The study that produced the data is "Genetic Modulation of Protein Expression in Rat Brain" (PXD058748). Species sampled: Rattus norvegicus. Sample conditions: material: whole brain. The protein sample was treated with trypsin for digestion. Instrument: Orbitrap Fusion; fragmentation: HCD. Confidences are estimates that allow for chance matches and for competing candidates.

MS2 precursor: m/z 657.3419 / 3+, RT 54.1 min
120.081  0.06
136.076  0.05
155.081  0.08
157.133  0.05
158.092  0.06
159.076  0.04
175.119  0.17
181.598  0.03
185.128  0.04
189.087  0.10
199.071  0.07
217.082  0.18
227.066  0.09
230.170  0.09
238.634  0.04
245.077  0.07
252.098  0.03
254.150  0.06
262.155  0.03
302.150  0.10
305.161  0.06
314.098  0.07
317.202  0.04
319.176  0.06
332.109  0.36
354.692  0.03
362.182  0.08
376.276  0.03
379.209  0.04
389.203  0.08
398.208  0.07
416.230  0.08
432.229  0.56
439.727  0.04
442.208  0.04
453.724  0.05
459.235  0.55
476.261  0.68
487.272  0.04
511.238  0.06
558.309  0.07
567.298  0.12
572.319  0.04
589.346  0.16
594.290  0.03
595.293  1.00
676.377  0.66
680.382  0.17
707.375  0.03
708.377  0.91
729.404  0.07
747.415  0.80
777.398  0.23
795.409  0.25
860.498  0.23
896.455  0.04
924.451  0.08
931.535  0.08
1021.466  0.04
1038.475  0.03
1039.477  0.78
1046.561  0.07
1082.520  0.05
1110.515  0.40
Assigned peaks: 175.119 is y1 +R; 379.209 is y3 +GF; 476.261 is y4 +P; 238.634 is y4++; 589.346 is y5 +L; 676.377 is y6 +S; 747.415 is y7 +A; 860.498 is y8 +L; 931.535 is y9 +A; 1046.561 is y10 +D; 317.202 is b1 +[TMT6plex]-S; 432.229 is b2 +D; 595.293 is b3 +Y; 708.377 is b4 +I; 795.409 is b5 +S; 924.451 is b6 +E; 1039.477 is b7 +D; 1110.515 is b8 +A; 158.092 is y1-NH3; 305.161 is y2-NH3; 362.182 is y3-NH3; 459.235 is y4-NH3; 572.319 is y5-NH3; 729.404 is y7-H2O; 777.398 is b5-H2O; 1021.466 is b7-H2O; 567.298 is a3; 680.382 is a4; 896.455 is a6; 1082.520 is a8; 155.081 is int. PG; 157.133 is int. AL-CO; 159.076 is int. AS; 185.128 is int. AL; 189.087 is int. SE-CO; 199.071 is int. SE-H2O; 217.082 is int. SE; 227.066 is int. ED-H2O; 245.077 is int. ED; 302.150 is int. PGF; 314.098 is int. SED-H2O; 332.109 is int. SED; 120.081 is imm F; 136.076 is imm Y; 230.170 is tag ion
Peptide call: [TMT6plex]-SDYISEDALASLPGFR 99%
Mods: a TMT 6/10/11-plex tag on the N-terminus | Formula: C85[13C]4H137N20[15N]O29 | Mass error: +2.2 ppm | Backbone bonds with an ion: 14 of 15 | Protein: Glycerophosphocholine cholinephosphodiesterase ENPP6 (Enpp6, B0BND0) | Location: 36-51 | Observed mass: 1969.004 Da